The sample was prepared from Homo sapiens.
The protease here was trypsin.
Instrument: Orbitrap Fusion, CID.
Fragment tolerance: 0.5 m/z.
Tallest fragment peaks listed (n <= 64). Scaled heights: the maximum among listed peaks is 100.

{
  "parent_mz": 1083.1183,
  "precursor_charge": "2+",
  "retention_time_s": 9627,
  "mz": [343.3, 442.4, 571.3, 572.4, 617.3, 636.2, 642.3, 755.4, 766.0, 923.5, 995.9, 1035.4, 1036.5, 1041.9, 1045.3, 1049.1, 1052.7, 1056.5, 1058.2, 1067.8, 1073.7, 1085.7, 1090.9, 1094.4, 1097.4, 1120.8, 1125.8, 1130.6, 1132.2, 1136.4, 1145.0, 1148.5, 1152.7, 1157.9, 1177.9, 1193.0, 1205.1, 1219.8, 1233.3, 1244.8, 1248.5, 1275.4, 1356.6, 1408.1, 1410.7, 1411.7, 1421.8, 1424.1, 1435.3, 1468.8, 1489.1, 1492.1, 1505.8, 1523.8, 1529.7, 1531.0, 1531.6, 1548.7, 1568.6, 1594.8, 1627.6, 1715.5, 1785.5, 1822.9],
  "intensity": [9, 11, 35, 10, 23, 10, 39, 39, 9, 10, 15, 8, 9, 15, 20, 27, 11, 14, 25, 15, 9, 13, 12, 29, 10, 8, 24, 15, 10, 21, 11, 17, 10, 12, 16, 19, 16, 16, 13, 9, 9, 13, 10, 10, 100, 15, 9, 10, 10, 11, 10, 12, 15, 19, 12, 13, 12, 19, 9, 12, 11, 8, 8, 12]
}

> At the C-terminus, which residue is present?
Lysine, symbol K.

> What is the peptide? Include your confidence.
[+229.1629]-LVEALPYNTSLVEMK[+229.1629] (very high)

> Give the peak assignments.
y3: 636.2
y7: 1036.5
y10: 1410.7
y11: 1523.8
y12: 1594.8
y14: 1822.9
b1: 343.3
b2: 442.4
b3: 571.3
b4: 642.3
b5: 755.4
b12: 1529.7
y11-H2O: 1505.8
b3 isotope: 572.4
y10 isotope: 1411.7

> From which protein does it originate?
Tropomodulin-1 (TMOD1, P28289), residues 272 to 286.